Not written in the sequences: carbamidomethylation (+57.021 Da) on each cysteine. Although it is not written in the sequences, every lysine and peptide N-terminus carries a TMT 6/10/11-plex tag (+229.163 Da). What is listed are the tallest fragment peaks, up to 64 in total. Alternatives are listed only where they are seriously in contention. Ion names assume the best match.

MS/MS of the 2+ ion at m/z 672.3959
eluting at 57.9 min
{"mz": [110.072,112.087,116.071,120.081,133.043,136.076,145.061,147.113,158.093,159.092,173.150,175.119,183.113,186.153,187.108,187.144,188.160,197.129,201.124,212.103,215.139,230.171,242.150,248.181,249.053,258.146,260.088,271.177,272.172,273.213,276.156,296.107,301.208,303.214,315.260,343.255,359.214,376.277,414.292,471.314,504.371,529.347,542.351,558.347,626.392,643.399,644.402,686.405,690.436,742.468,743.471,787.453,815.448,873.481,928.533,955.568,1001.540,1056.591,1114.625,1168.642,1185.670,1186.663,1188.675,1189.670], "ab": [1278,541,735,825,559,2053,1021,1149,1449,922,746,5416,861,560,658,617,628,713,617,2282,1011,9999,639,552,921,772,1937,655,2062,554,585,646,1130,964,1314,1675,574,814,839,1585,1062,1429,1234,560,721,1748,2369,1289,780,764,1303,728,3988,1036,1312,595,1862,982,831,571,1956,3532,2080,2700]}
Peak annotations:
* 175.119 = y1+
* 529.347 = y4+
* 873.481 = y7+
* 1001.540 = y8+
* 343.255 = b1+
* 471.314 = b2+
* 558.347 = b3+
* 686.405 = b4+
* 815.448 = b5+
* 928.533 = b6+
* 1056.591 = b7+
* 158.093 = y1-NH3+
* 271.177 = y2-NH3+
* 315.260 = a1+
* 787.453 = a5+
* 112.087 = imm. R-NH3
* 230.171 = cleaved tag
Candidate peptides:
* IQSQEIQIR 99%
Elemental formula: C55[13C]4H103N16[15N]O18 | Calculated mass: 1342.7772 Da | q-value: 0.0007 | Protein: Dynein heavy chain, cytoplasmic (Dhc64C, P37276) | Protein positions: 3240-3248 | Measured neutral mass: 1342.777 Da | Order not fixed by the main ion series: none

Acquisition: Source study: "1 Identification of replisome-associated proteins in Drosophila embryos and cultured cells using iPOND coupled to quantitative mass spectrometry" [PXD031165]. Organism(s): Drosophila melanogaster. Sample conditions: extract: iPOND streptavidin pull-down of EdU-labelled nascent chromatin; multiplexed conditions: EdU pulse and thymidine chase replicates. The digest was prepared with trypsin. Dissociation method: HCD.